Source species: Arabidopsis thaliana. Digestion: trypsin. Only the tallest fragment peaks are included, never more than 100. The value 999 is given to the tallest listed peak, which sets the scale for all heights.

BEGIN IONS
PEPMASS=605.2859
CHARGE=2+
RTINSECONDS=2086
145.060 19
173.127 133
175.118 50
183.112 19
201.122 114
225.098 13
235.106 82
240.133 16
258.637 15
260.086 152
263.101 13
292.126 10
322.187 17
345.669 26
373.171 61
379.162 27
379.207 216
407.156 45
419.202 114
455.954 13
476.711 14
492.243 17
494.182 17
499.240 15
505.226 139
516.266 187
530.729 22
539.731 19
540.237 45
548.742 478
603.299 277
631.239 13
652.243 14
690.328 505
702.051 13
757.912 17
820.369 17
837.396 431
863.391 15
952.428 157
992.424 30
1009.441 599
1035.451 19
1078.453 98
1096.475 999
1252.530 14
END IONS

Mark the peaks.
175.12 y1 +R, 322.19 y2 +F, 379.21 y3 +G, 516.27 y4 +H, 603.30 y5 +S, 690.33 y6 +S, 345.67 y6^2, 837.40 y7 +F, 419.20 y7^2, 952.43 y8 +D, 476.71 y8^2, 1009.44 y9 +G, 505.23 y9^2, 1096.48 y10 +S, 548.74 y10^2, 201.12 b2 +IS, 373.17 b4 +GD, 1035.45 b10, 499.24 y4-NH3, 820.37 y7-NH3, 992.42 y9-NH3, 539.73 y10-H2O^2, 183.11 b2-H2O, 240.13 b3-H2O, 173.13 a2, 145.06 internal-SG, 225.10 internal-SH, 235.11 internal-FS, 260.09 internal-SGD, 263.10 internal-DF, 407.16 internal-SGDF

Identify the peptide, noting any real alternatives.
ISGDFSSHGFR - almost certain, 99%